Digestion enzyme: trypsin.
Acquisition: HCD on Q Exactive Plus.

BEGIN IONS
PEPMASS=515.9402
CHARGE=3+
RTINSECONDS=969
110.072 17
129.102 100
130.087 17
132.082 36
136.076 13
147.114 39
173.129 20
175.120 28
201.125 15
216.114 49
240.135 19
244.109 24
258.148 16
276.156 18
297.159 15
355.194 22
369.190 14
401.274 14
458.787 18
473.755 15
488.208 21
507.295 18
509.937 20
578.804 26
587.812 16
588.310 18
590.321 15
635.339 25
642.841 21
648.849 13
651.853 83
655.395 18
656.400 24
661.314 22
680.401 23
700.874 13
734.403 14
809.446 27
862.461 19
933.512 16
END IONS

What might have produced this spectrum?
{"GWKEVHELYKEK": 0.99}

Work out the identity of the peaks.
110.072 immonium H, 129.102 y1-H2O, 130.087 y1-NH3, 136.076 immonium Y, 147.114 y1, 216.114 a2, 244.109 b2, 258.148 y2-H2O, 276.156 y2, 369.190 b6^2, 473.755 y7^2, 509.937 precursor-H2O^3, 578.804 y9-H2O^2, 587.812 y9^2, 588.310 y9^2 iso1, 651.853 y10^2, 680.401 y5, 809.446 y6

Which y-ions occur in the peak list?
y1, y2, y5, y6, y7, y9 and y10.